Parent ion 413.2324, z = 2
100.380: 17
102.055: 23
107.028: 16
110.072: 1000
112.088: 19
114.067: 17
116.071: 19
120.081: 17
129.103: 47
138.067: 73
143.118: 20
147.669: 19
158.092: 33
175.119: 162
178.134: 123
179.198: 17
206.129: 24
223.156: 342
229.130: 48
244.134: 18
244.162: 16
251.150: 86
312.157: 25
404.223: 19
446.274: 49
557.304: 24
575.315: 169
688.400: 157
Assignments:
- immonium E, 102.055
- immonium H, 110.072
- immonium R-NH3, 112.088
- y1-NH3, 158.092
- y1, 175.119
- a2, 223.156
- y2-NH3, 229.130
- b2, 251.150
- precursor-H2O 2+, 404.223
- y4, 446.274
- y5-H2O, 557.304
- y5, 575.315
- y6, 688.400
Possible identities:
1) HIESIAR - 99%
Theoretical neutral mass: 824.4505 Da
Precursor error: -0.2 ppm
Matched intensity: 82%
Observed mass: 824.450 Da
Stretches of unproven order: S4-A6

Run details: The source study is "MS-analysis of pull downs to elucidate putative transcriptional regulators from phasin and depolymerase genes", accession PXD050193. Organism of origin: Cupriavidus necator H16. Sample details: strain: Re2058/pCB113 (derived from H16); material: promoter pull-down eluate from crude protein extract; medium: mineral salts medium with canola oil and urea; treatment: promoter DNA pull-down. The protein sample was treated with trypsin for digestion. Data were collected on Q Exactive HF. Peaks come from MaxQuant's processed lists, in which most multiply charged fragments are given as 1+.